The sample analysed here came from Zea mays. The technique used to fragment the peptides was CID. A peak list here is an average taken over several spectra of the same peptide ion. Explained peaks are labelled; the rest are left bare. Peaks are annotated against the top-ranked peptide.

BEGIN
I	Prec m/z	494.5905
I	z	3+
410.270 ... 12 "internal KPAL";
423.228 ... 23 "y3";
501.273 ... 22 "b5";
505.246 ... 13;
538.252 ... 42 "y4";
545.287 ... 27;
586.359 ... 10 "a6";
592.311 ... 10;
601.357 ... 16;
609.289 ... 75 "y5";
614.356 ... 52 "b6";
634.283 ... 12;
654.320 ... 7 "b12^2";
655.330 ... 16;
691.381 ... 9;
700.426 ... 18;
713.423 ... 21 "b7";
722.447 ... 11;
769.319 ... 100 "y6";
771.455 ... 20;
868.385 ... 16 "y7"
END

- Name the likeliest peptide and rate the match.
  GFKPALVC[Carbamidomethyl]ADTFR
Estimated confidence: 0.99

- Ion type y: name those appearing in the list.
  y3, y4, y5, y6 and y7.

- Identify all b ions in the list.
  b5, b6, b7 and b12.

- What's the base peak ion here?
  For m/z 769.319, the assignment is y6: the last 6 residues (CADTFR), charge 1+.